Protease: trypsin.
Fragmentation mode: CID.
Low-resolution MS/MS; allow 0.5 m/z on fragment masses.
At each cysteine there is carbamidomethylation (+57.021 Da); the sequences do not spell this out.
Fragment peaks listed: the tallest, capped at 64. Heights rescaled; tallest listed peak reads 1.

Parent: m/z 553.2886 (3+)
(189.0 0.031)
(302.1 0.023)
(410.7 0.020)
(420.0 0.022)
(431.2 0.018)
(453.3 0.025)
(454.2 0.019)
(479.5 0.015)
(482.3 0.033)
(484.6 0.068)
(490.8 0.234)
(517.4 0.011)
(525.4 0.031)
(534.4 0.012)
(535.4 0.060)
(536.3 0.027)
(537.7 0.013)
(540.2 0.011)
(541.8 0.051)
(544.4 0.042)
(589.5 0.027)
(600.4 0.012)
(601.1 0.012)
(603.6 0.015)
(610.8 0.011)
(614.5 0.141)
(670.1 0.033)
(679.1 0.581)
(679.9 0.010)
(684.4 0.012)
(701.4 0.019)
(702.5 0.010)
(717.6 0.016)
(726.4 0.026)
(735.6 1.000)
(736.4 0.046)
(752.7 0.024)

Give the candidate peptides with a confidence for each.
GMIELFEHTFGLQK[+8.0142] (almost certain, 99%)

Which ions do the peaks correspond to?
- b2, 189.0
- b3, 302.1
- y7(2+), 420.0
- y4, 453.3
- y12(3+), 490.8
- b5, 544.4
- y10(2+), 614.5
- y11(2+), 679.1
- y12-H2O(2+), 726.4
- y12(2+), 735.6
- b13(2+), 752.7

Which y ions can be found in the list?
y4, y7, y10, y11 and y12.